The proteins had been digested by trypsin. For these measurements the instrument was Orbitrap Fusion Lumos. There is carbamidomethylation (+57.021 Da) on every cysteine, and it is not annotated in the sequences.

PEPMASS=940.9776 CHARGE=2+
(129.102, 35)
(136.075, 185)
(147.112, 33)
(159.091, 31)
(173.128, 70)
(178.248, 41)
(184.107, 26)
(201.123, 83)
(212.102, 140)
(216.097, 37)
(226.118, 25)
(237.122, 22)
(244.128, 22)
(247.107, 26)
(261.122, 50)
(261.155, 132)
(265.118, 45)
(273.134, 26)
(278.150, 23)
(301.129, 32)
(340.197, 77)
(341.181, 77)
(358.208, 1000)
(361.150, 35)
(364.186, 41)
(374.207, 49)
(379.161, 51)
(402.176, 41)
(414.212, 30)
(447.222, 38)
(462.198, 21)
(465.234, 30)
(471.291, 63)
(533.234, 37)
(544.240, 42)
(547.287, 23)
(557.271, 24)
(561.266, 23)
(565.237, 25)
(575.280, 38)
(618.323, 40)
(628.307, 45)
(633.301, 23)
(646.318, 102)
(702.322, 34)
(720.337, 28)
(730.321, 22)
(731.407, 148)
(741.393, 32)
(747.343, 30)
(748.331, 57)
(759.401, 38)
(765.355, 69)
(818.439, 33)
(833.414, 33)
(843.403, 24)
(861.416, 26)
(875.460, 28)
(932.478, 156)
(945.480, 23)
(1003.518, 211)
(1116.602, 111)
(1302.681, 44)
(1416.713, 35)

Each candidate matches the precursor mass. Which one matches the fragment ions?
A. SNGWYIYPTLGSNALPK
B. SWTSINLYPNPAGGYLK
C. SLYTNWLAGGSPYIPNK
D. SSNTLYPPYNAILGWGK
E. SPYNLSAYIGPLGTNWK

Candidate C.

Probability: 99%
Assigned peaks: 147.112: y1; 261.155: y2; 358.208: y3; 471.291: y4; 731.407: y6; 818.439: y7; 875.460: y8; 932.478: y9; 1003.518: y10; 1116.602: y11; 1302.681: y12; 1416.713: y13; 201.123: b2; 364.186: b3; 465.234: b4; 765.355: b6; 129.102: y1-18; 244.128: y2-17; 340.197: y3-18; 341.181: y3-17; 447.222: b4-18; 561.266: b5-18; 747.343: b6-18; 748.331: b6-17; 861.416: b7-17; 173.128: a2; 184.107: int(PN-28); 212.102: int(PN); 216.097: int(TN); 237.122: int(YT-28); 247.107: int(YT-18); 261.122: int(PY); 265.118: int(YT); 273.134: int(NW-28); 301.129: int(NW); 361.150: int(YTN-18); 374.207: int(PYI); 379.161: int(YTN); 402.176: int(TNW); 414.212: int(NWL); 565.237: int(YTNW); 136.075: imm Y; 159.091: imm W